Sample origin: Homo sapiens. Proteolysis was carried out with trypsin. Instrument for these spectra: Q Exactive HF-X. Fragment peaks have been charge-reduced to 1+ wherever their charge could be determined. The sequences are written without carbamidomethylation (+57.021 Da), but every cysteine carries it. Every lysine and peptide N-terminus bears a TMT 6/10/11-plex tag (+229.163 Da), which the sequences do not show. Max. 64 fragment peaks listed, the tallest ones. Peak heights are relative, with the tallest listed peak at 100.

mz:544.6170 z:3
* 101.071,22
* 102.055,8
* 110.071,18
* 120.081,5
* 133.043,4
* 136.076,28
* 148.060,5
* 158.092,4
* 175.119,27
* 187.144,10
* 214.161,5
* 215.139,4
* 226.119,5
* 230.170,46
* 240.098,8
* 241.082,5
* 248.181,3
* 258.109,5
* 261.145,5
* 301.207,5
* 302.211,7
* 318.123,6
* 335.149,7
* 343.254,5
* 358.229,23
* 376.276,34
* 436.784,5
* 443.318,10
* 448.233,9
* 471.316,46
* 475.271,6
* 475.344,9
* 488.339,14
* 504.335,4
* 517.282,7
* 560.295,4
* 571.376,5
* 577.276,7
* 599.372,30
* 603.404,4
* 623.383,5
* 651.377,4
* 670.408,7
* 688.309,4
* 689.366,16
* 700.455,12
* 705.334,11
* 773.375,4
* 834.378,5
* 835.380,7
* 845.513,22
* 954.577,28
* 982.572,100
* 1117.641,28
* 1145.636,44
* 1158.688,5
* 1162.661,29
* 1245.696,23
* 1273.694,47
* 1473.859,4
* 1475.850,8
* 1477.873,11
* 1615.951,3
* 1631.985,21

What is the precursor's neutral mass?
1630.829 Da [(m/z − 1.00728) × 3].

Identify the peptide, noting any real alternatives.
AGLQAQEQELCR - 99%

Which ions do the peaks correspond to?
mz,ion
101.071,immonium Q
102.055,immonium E
133.043,immonium C(cam)
158.092,y1-NH3
175.119,y1
230.170,intact tag
301.207,b1
318.123,y2-NH3
335.149,y2
358.229,b2
443.318,a3
448.233,y3
471.316,b3
571.376,a4
577.276,y4
599.372,b4
670.408,b5
688.309,y5-NH3
705.334,y5
834.378,y6